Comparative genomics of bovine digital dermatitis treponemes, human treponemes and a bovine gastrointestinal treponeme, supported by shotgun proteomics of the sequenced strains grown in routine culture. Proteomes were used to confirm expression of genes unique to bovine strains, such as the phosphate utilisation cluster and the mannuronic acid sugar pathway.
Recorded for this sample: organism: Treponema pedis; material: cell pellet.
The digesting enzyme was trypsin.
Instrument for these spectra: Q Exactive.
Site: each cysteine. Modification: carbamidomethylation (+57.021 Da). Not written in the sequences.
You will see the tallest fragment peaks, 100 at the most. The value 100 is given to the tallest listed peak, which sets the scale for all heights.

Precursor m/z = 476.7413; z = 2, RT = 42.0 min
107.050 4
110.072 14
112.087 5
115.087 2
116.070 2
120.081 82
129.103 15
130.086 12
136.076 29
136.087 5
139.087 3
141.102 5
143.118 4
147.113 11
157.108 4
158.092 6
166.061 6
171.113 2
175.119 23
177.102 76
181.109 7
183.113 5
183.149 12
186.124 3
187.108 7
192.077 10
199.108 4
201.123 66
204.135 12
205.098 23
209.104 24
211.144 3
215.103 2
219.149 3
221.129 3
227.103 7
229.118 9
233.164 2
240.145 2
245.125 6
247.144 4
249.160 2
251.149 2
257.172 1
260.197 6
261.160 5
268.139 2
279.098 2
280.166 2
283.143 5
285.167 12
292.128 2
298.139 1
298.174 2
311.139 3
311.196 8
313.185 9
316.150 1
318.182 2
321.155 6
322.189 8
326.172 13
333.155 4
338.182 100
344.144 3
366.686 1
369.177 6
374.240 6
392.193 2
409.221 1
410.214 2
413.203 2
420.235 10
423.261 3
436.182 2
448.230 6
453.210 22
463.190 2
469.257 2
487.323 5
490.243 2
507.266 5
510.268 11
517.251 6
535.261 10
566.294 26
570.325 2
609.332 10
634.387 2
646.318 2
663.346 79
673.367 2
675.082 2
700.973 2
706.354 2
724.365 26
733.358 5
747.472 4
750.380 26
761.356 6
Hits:
1. DIDVTFSR 99%
Modifications: none | Calculated mass: 951.4662 Da | Protein: PilZ domain-containing protein (TPE_2379, S6A1R1) | Location: 18-25 | Measured neutral mass: 951.468 Da
Fragment ions: 120.081 immonium F, 201.123 a(2), 724.365 y(6), 175.119 y(1), 510.268 y(4), 609.332 y(5), 229.118 b(2), 158.092 y(1)-17, 245.125 y(2)-17, 112.087 immonium R-17, 157.108 y(1)-18, 344.144 b(3), 392.193 y(3)-17, 706.354 y(6)-18, 409.221 y(3), 316.150 a(3)
Probable co-eluting peptide: RQYSPEVFYLK (3+), giving 147.113 y(1), 260.197 y(2), 285.167 b(2), 423.261 y(3), 448.230 b(3), 535.261 b(4), 570.325 y(4), 761.356 b(6)